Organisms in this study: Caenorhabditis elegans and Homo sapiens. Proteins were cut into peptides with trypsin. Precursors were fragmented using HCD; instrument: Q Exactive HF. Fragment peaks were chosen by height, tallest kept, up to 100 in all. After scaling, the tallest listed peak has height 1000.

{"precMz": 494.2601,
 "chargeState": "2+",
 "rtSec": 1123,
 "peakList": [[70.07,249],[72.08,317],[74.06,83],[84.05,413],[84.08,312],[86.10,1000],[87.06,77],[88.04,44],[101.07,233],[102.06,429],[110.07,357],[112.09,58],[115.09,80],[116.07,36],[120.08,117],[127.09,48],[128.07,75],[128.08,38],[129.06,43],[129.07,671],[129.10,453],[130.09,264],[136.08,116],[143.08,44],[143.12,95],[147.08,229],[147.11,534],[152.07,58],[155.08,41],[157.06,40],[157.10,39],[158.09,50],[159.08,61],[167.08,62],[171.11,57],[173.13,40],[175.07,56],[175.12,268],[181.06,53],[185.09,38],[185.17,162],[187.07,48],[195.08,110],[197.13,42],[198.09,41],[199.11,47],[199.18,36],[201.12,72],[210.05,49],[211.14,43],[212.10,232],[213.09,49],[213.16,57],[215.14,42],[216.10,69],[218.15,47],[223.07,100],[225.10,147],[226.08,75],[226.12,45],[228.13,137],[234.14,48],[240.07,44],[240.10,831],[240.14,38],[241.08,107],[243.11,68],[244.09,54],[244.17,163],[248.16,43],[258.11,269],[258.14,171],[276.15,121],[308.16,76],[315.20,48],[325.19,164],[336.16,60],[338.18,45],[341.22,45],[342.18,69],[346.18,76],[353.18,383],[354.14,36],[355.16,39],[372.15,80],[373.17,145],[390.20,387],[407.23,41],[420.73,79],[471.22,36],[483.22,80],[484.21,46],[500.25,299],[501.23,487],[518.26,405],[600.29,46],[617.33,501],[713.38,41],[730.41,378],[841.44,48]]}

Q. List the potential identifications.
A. EQLVQNEK, probability 99%

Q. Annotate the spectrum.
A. immonium V at 72.08, immonium E-18 at 84.05, immonium K-17 at 84.08, immonium L/I at 86.10, immonium N at 87.06, immonium Q at 101.07, a1 at 102.06, y1-18 at 129.10, y1-17 at 130.09, y1 at 147.11, internal-LV-28 at 185.17, internal-LV at 213.16, internal-NE-28 at 216.10, internal-NE-18 at 226.08, internal-VQ at 228.13, b2-18 at 240.10, b2-17 at 241.08, internal-QN at 243.11, internal-NE at 244.09, b2 at 258.11, y2-18 at 258.14, y2 at 276.15, internal-QLV at 341.22, internal-VQN at 342.18, b3-18 at 353.18, internal-QNE-18 at 354.14, internal-QNE at 372.15, y3-17 at 373.17, y3 at 390.20, y7-18^2+ at 420.73, internal-VQNE at 471.22, y4-18 at 500.25, y4-17 at 501.23, y4 at 518.26, y5-17 at 600.29, y5 at 617.33, y6-17 at 713.38, y6 at 730.41, y7-17 at 841.44

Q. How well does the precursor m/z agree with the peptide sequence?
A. From the calculated m/z, 494.2589, an error of +2.4 ppm follows.